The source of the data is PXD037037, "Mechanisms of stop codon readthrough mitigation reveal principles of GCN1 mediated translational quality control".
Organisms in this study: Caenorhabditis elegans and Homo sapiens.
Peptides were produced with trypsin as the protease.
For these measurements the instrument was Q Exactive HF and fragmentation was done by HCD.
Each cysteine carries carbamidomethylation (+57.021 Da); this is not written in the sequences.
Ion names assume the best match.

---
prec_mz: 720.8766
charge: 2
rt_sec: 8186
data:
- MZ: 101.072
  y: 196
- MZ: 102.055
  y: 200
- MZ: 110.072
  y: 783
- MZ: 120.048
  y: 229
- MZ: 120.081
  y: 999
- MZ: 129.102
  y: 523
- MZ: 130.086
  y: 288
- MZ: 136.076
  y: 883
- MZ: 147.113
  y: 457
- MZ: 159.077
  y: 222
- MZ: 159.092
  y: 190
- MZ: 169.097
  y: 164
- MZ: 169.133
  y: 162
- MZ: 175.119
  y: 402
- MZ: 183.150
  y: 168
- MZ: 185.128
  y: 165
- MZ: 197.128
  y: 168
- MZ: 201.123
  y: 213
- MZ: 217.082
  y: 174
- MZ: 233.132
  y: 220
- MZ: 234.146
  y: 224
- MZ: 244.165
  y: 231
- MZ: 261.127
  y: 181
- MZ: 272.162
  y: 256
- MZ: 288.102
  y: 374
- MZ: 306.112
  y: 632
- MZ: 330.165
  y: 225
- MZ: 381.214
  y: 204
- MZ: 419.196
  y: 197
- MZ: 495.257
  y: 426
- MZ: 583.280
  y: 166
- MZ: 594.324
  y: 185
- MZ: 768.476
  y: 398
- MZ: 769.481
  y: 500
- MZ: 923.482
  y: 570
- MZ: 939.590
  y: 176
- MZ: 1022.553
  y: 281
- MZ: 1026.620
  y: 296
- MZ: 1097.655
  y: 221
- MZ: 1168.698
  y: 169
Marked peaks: y1 at 147.113 | y2 at 234.146 | y3 at 381.214 | y4 at 495.257 | y5 at 594.324 | y8 at 923.482 | y9 at 1022.553 | b2 at 159.077 | b3 at 306.112 | b4 at 419.196 | y1-H2O at 129.102 | y1-NH3 at 130.086 | b3-H2O at 288.102 | int SEL at 330.165 | imm. E at 102.055 | imm. F at 120.081
Best candidate: GTM[Oxidation]LVSELVNFSK [99%]
Mods: oxidation on M3 | Elemental formula: C63H105N15O21S | Calculated mass: 1439.7330 Da | Precursor error: +3.9 ppm | Bond coverage: 9 of 12 | Organism: Caenorhabditis elegans | Precursor neutral mass: 1439.739 Da | Stretches of unproven order: G1-T2, S6-L8